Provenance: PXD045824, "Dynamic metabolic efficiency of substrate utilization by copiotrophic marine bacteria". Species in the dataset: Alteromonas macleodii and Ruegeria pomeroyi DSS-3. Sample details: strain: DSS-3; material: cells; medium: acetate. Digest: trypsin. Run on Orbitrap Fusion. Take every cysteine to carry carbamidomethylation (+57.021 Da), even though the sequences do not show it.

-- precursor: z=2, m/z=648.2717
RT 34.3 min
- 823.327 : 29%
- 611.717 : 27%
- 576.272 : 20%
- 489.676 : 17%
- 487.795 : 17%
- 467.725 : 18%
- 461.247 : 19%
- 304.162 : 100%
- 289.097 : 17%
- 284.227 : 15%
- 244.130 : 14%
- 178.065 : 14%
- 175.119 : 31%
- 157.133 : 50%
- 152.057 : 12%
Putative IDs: {"ALCQQEM(ox)DER": 0.90}
Molecular formula: C49H82N16O21S2
Theoretical neutral mass: 1294.5282 Da
Precursor error: +0.5 ppm
Bonds covered: 3 of 9
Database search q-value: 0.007
Species: Ruegeria pomeroyi
Peak labels:
* 157.133 = a2
* 175.119 = y1
* 289.097 = internal-CQ
* 304.162 = y2
* 823.327 = y6